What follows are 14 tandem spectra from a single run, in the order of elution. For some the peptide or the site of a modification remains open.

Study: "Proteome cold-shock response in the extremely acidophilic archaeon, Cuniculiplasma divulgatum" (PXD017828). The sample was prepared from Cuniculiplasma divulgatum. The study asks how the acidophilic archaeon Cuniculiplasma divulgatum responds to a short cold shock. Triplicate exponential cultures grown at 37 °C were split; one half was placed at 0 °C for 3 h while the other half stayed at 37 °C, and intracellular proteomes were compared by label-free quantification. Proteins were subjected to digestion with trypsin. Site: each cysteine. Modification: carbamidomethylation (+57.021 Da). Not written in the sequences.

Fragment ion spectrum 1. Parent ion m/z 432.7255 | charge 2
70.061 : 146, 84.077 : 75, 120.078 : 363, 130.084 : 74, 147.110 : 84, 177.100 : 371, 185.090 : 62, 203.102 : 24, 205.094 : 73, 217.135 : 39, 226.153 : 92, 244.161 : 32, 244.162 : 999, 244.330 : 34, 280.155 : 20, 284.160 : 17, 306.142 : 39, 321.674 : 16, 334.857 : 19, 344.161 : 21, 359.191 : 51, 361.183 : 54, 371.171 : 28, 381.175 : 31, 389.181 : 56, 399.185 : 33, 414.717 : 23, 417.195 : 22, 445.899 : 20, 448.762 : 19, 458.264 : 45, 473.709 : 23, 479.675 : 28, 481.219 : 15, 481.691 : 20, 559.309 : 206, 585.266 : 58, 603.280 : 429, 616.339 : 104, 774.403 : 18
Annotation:
244.162: y2
603.280: b6-H2O
177.100: a2
120.078: immonium F
559.309: y5
226.153: y2-H2O
147.110: y1
130.084: y1-NH3
205.094: b2
185.090: int. TT-H2O
389.181: b4-H2O
359.191: y3
458.264: y4
306.142: b3
203.102: int. TT
417.195: int. TTVD
280.155: y5++
321.674: y6-H2O++
Assignment: GFTTVDPK
Est. probability: 99%
Lower-ranked matches: nothing close
Protein: Malate dehydrogenase (CPM_0403, A0A1N5T270)
Protein positions: 61-68
Neutral mass: 863.436 Da

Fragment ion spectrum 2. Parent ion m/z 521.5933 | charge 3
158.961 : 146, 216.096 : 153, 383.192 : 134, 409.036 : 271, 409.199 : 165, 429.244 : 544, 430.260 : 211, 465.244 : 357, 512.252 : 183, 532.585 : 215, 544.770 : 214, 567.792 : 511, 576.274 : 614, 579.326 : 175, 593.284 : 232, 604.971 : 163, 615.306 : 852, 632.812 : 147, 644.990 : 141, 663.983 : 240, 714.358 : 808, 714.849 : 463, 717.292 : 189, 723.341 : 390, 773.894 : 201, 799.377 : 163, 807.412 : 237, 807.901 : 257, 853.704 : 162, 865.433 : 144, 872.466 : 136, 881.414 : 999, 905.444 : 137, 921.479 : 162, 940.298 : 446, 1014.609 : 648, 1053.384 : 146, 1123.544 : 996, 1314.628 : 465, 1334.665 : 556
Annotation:
1334.665: y13
567.792: y11++
921.479: y8
Assignment: EVAEAAAFGKPDETK
Est. probability: 60%
Lower-ranked matches: nothing close
Neutral mass: 1561.758 Da

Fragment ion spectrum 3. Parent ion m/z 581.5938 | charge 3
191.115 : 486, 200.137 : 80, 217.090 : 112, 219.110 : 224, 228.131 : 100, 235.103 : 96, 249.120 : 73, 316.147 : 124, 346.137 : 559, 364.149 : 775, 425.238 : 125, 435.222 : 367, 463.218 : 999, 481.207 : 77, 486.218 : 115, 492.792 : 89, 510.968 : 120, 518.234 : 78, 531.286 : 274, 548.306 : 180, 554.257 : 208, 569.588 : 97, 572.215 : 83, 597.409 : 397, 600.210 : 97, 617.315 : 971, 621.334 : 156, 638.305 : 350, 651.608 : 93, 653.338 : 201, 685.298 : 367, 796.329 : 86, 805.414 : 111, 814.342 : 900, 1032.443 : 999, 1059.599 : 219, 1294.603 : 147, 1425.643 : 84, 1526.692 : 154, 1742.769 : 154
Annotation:
1526.692: y13
1742.769: prec
1294.603: y11
1425.643: y12
Assignment: DTTMTFVEGEDDARR
Est. probability: 60%
Lower-ranked matches: nothing close
Neutral mass: 1741.760 Da

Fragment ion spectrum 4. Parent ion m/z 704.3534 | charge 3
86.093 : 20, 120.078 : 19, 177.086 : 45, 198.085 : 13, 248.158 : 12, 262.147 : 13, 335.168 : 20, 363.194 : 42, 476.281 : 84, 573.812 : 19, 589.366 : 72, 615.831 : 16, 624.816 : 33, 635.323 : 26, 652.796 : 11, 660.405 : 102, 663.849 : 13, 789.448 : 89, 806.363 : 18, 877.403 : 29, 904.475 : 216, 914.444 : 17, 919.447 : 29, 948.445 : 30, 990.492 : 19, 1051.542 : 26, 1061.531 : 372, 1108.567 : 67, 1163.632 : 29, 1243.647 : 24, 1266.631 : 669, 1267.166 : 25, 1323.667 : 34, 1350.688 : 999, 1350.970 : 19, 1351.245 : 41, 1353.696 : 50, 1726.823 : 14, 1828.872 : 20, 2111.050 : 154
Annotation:
2111.050: prec
948.445: b9
1163.632: y10
573.812: y10-NH3++
914.444: y16++
1726.823: y15
Assignment: GIITSEEMSPQLQIQSHGR
Est. probability: 60%
Lower-ranked matches: nothing close
Neutral mass: 2110.038 Da

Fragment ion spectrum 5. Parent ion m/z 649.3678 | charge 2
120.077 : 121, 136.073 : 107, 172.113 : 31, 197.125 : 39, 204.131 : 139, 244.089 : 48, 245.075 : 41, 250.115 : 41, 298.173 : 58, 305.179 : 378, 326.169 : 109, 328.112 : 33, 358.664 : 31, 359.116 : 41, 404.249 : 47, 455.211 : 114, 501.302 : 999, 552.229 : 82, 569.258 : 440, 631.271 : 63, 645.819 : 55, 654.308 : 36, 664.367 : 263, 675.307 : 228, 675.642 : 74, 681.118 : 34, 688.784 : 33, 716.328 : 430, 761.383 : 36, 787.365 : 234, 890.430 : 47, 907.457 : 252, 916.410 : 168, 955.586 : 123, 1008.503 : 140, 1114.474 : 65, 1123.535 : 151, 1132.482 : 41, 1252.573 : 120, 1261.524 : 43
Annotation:
955.586: y9
244.089: b2
Assignment: ENVPVVIITADK
Est. probability: 60%
Lower-ranked matches: nothing close
Neutral mass: 1296.721 Da

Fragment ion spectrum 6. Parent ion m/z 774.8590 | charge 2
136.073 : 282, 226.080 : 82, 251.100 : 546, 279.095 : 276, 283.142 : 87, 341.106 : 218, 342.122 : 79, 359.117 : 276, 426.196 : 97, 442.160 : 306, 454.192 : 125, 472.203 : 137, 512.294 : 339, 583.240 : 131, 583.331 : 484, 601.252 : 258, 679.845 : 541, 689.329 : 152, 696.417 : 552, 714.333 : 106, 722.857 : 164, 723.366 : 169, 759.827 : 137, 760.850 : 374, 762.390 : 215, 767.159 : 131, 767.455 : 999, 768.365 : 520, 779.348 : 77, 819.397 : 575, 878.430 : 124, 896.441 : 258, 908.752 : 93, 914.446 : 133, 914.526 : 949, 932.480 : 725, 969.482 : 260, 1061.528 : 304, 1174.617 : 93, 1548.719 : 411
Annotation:
1548.719: prec
359.117: b3
896.441: b8-H2O
601.252: b5
341.106: b3-H2O
472.203: b4
914.446: b8
583.240: b5-H2O
454.192: b4-H2O
714.333: b6
226.080: b2-H2O
Assignment: ENDLEITVPEDM(+15.99)K
Est. probability: 90%
Lower-ranked matches: nothing close
Protein: peptidylprolyl isomerase (CPM_1476, A0A1N5VTK7)
Protein positions: 178-190
Neutral mass: 1547.703 Da

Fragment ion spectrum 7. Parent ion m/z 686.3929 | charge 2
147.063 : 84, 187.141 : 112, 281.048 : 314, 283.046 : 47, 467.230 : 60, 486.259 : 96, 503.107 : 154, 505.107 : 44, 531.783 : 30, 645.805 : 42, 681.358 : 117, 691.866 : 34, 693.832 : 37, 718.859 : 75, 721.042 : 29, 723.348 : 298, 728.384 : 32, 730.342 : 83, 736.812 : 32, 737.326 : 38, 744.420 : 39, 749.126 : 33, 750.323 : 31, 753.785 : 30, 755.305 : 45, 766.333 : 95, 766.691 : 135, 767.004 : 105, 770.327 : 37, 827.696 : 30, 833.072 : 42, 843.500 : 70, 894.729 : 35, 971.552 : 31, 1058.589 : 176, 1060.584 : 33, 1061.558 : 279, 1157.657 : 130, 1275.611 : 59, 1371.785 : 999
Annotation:
1371.785: prec
1058.589: y9
1157.657: y10
187.141: a2
843.500: y7
744.420: y6
971.552: y8
Assignment: TLVSQVQENIIK
Est. probability: 90%
Lower-ranked matches: nothing close
Protein: Zinc finger protein (CPM_1148, A0A1N5UXQ0)
Protein positions: 275-286
Neutral mass: 1370.771 Da

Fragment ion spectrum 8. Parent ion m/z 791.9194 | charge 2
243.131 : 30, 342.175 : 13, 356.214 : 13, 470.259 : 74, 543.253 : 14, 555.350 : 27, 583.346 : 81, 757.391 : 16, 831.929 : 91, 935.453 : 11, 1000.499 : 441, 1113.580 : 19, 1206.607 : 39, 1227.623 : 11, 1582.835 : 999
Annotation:
1582.835: prec
1000.499: y9
583.346: b5
470.259: b4
243.131: b2
555.350: a5
1113.580: y10
356.214: b3
1227.623: y11
Assignment: LELNIPEDVNEAVK
Est. probability: 90%
Lower-ranked matches: nothing close
Neutral mass: 1581.824 Da

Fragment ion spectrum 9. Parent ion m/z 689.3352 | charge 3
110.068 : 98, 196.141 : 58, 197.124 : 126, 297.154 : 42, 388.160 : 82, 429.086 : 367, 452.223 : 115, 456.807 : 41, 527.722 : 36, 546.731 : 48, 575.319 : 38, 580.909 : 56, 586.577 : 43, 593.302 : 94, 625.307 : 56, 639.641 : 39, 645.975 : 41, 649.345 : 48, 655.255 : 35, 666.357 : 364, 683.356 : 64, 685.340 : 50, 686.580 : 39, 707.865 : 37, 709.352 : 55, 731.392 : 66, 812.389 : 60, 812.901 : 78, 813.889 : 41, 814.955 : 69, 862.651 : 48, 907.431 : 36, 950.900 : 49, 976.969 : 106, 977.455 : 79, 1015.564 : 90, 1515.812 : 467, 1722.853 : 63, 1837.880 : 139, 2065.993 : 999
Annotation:
2065.993: prec
1837.880: y15
731.392: y6
1722.853: y14
812.389: y13++
Assignment: LDDVSEDRELYPGWMIK
Est. probability: 90%
Lower-ranked matches: nothing close
Protein: Aldo/keto reductase family oxidoreductase (CPM_1122, A0A1N5UW25)
Protein positions: 310-326
Neutral mass: 2064.984 Da

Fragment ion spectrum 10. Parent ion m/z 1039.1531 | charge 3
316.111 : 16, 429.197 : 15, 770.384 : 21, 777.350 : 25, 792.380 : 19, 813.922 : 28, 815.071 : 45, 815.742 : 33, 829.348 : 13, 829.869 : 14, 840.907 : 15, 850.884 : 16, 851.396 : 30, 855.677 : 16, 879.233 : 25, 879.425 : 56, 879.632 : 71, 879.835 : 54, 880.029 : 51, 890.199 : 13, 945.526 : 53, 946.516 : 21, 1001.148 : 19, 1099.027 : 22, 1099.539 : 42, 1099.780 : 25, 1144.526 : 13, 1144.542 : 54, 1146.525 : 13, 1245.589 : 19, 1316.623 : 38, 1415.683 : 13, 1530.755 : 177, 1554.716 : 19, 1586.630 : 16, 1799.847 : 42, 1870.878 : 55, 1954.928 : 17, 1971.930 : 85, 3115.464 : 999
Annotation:
3115.464: prec
1971.930: b18
1870.878: b17
1799.847: b16
1316.623: y12
777.350: b14++
1245.589: y11
1954.928: b18-NH3
850.884: b15++
1144.526: y10
1415.683: y13
Assignment: NESIVNHQIDSMNAFVATPDNPDSLMQK
Est. probability: 60%
Lower-ranked matches: nothing close
Neutral mass: 3114.437 Da

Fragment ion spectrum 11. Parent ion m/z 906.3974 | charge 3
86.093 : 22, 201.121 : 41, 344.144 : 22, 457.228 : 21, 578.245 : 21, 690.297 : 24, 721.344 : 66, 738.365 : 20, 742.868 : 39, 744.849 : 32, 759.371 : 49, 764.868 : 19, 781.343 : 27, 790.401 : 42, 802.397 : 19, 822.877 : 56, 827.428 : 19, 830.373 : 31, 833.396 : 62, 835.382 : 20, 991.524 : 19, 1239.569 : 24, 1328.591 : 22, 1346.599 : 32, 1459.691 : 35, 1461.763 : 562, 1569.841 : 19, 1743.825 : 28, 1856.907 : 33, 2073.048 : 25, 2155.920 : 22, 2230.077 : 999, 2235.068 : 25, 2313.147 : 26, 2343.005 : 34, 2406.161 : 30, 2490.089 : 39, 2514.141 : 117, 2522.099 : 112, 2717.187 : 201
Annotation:
2717.187: prec
201.121: a2
781.343: y20+++
2155.920: y19
835.382: y7
Assignment: DIFWMTGDEHDELGHVTEDSEVR
Est. probability: 60%
Lower-ranked matches: nothing close
Neutral mass: 2716.170 Da

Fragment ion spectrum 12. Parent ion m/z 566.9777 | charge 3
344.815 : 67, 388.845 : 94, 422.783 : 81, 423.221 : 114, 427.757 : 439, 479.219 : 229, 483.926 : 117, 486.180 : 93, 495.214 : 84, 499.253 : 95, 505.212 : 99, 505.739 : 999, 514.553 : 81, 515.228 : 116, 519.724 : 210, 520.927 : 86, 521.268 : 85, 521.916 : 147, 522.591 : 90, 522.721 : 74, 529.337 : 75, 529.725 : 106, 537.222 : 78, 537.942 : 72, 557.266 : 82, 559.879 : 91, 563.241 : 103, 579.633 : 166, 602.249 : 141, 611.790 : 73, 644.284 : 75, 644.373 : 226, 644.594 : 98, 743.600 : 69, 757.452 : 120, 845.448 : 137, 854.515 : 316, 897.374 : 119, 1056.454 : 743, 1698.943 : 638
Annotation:
1698.943: prec
427.757: y7++
854.515: y7
644.373: y5
845.448: b7
757.452: y6
423.221: b7++
529.337: y4
Assignment: FKEEPLTPLDLIQR
Est. probability: 90%
Lower-ranked matches: nothing close
Neutral mass: 1697.911 Da

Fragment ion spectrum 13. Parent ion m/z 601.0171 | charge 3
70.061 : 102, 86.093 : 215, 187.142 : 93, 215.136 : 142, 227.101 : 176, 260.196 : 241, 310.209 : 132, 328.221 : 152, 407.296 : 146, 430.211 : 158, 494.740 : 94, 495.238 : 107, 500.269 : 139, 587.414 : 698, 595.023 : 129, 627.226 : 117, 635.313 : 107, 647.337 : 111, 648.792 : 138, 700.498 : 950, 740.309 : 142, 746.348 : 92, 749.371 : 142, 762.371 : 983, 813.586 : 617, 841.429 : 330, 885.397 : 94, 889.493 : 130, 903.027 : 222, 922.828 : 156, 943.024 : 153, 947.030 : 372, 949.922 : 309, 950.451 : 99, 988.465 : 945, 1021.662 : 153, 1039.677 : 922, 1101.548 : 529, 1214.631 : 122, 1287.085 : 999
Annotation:
762.371: b6
700.498: y6
988.465: b8
1039.677: y9
587.414: y5
813.586: y7
1101.548: b9
260.196: y2
86.093: immonium L/I
227.101: int. PE
430.211: b7++
1021.662: y9-H2O
328.221: int. LLT
407.296: y7++
500.269: b4
595.023: prec-H2O+++
1214.631: b10
647.337: b5
495.238: b8++ isotope
494.740: b8++
187.142: y3++
Assignment: KLEEFDPELLTLIIK
Est. probability: 99%
Lower-ranked matches: nothing close
Protein: DNA-directed RNA polymerase subunit Rpo1N (rpo1N, A0A1R4A8L9)
Protein positions: 125-139
Neutral mass: 1800.029 Da

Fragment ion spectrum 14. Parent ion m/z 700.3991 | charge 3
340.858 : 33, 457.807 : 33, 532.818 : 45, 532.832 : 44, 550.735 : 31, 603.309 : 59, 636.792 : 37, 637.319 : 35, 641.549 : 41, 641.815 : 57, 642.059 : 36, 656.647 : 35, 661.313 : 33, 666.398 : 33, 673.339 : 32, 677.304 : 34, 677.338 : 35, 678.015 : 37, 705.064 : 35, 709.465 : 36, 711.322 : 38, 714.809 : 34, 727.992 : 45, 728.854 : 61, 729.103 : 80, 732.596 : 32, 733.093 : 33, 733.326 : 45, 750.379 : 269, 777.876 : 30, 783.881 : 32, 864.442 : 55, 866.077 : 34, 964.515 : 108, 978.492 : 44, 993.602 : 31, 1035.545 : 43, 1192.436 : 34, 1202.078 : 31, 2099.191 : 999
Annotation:
2099.191: prec
750.379: y6
964.515: y8
603.309: y5
532.832: b11++
1035.545: y9
709.465: b7
666.398: b14-H2O++
993.602: b10
Assignment: KPISIGLLGNAATIFDELAR
Est. probability: 90%
Lower-ranked matches: nothing close
Protein: Probable urocanate hydratase (hutU, A0A1N5WS62)
Protein positions: 230-249
Neutral mass: 2098.175 Da